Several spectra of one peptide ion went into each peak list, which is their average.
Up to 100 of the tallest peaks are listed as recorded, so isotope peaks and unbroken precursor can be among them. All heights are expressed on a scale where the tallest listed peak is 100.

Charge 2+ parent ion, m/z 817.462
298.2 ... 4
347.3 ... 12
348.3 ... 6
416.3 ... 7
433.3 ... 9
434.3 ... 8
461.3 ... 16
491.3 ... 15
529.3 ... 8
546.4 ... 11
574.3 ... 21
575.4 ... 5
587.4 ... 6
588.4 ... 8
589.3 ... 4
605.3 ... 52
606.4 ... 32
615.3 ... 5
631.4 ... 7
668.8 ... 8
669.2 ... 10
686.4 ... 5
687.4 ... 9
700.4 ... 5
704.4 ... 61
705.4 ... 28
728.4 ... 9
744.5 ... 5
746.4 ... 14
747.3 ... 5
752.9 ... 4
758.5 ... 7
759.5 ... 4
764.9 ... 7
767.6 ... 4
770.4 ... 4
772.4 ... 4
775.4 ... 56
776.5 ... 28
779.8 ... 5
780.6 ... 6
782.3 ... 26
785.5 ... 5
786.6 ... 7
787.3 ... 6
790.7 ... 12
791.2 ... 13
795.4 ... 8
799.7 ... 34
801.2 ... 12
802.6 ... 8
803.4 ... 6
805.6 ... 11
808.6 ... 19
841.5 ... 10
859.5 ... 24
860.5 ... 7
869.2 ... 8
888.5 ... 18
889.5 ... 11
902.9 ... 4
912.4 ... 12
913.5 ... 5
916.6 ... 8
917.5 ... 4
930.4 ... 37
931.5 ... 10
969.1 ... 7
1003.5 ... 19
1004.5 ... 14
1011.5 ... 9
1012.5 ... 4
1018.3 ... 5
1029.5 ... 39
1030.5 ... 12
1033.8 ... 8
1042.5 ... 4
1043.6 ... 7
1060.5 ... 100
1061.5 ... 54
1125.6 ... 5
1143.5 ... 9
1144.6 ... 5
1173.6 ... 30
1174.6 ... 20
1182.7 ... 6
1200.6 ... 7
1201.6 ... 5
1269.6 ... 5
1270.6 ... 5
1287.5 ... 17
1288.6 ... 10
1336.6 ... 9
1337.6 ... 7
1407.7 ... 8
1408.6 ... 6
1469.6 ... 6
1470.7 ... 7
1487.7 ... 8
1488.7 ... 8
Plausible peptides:
1) LLAYLGDLAVNGSSIK (confidence 99%)
Modifications: none; Formula: C74H124N18O23; Protein match: Pyruvate carboxylase (pyr1, Q9UUE1); Protein's organism: Schizosaccharomyces pombe
Peak annotations: b(3) 298.2; y(3) 347.3; y(4)-H2O 416.3; a(4) 433.3; b(4) 461.3; y(5) 491.3; a(5) 546.4; b(5) 574.3; b(5) isotope 575.4; y(6) 605.3; b(6) 631.4; y(13)++ 668.8; y(7)-H2O 686.4; y(7)-NH3 687.4; y(7) 704.4; y(7) isotope 705.4; b(7)-H2O 728.4; b(7) 746.4; b(7) isotope 747.3; y(8) 775.4; y(8) isotope 776.5; precursor-H2O++ 808.6; b(8)-H2O 841.5; b(8) 859.5; b(8) isotope 860.5; y(9) 888.5; y(9) isotope 889.5; b(9)-H2O 912.4; b(9)-H2O isotope 913.5; b(9) 930.4; b(9) isotope 931.5; y(10) 1003.5; y(10) isotope 1004.5; b(10)-H2O 1011.5; b(10)-H2O isotope 1012.5; b(10) 1029.5; b(10) isotope 1030.5; y(11)-H2O 1042.5; y(11)-NH3 1043.6; y(11) 1060.5; y(11) isotope 1061.5; b(11)-H2O 1125.6; b(11) 1143.5; b(11) isotope 1144.6; y(12) 1173.6; y(12) isotope 1174.6; b(12)-H2O 1182.7; b(12) 1200.6; b(12) isotope 1201.6; b(13)-H2O 1269.6; b(13)-NH3 1270.6; y(13) 1336.6; y(13) isotope 1337.6; y(14) 1407.7; y(14) isotope 1408.6; b(15)-NH3 1470.7; b(15) 1487.7; b(15) isotope 1488.7

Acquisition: Organism of origin: Schizosaccharomyces pombe. Fragmented by CID. Fragments were measured at unit resolution, so match them within 0.5 m/z.